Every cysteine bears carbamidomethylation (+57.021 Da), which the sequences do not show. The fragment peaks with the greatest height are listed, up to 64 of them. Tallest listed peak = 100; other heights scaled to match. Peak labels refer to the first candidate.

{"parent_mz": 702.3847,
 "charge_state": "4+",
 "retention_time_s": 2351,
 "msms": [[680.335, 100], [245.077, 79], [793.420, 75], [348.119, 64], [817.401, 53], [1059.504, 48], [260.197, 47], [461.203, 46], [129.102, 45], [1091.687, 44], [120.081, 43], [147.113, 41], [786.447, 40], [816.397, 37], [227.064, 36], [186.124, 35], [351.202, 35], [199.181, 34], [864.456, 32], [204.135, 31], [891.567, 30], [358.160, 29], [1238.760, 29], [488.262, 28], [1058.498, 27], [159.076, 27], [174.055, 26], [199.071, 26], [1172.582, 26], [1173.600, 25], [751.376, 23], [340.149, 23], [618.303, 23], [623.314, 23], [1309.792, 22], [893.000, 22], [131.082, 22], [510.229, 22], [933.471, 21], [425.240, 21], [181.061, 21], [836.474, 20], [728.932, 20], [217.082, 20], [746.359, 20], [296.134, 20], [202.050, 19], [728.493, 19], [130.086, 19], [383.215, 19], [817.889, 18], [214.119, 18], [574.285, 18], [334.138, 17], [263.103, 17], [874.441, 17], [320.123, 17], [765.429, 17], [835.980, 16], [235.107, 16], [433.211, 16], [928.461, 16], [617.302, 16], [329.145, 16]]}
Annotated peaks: y1 +K 147.11; y2 +L 260.20; y7 891.57; y9 +SL 1091.69; y10 +F 1238.76; y11 +A 1309.79; y12 2+ +F 728.93; y13 2+ +D 786.45; y14 2+ +V 835.98; y15 2+ +N 893.00; b2 +GT 159.08; b3 +H 296.13; b5 +VD 510.23; b6 +L 623.31; b7 +G 680.34; b8 +L 793.42; b9 +A 864.46; y1-H2O 129.10; y1-NH3 130.09; b10-H2O 933.47; a2 131.08; a8 765.43; internal NVD 329.15; internal DFA 334.14; internal VDFA 433.21; imm(F) 120.08; y14 2+ iso1 836.47
Proposed peptides:
  GTHVDLGLASANVDFAFSLYKQLVLK (0.99)
Modifications: none
Formula: C130H204N32O37
Calculated mass: 2805.5065 Da
Mass error: +1.1 ppm
Backbone bonds with an ion: 17 of 25
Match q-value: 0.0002
Protein match: Alpha-1-antichymotrypsin (SERPINA3, P01011)
Precursor neutral mass: 2805.510 Da

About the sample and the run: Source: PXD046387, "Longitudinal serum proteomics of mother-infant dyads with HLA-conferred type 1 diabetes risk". organism=Homo sapiens. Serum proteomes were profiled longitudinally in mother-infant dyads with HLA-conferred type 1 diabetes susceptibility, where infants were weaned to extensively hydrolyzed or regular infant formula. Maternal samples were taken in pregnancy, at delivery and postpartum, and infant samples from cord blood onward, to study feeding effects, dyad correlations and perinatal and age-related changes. Experimental condition: material: serum; clinical group: HLA-conferred type 1 diabetes risk; time: time of delivery. The protease here was trypsin. Instrument used: Q Exactive HF. Fragmentation used: HCD.